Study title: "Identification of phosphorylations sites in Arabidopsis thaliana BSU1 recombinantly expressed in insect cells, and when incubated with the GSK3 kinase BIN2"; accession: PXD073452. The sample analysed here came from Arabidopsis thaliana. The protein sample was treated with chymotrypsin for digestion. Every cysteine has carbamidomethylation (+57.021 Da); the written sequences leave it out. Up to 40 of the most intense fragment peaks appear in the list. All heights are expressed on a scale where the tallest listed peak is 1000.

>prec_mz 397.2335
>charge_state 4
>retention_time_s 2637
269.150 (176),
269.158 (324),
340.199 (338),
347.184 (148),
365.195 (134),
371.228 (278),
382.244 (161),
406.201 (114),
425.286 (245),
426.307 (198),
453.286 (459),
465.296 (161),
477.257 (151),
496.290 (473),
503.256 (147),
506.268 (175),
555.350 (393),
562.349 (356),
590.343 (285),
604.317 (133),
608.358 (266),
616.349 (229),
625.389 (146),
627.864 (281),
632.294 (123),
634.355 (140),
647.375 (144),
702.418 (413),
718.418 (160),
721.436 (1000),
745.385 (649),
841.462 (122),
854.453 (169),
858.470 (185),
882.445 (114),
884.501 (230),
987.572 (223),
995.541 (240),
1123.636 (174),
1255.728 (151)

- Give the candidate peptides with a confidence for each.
  FALKIEYPKNIHL
Posterior probability: 0.99

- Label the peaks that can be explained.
  269.158	y2
340.199	internal-PKN
365.195	internal-NIH
371.228	internal-KIE
382.244	y3
426.307	internal-ALKI
496.290	y4
590.343	internal-PKNIH
627.864	y10^2+
702.418	b6
721.436	y6
884.501	y7
995.541	y8-H2O

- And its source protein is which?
  Serine/threonine-protein phosphatase BSU1 (BSU1, Q9LR78), residues 560 to 572; it is shared, with other genes numbering 2.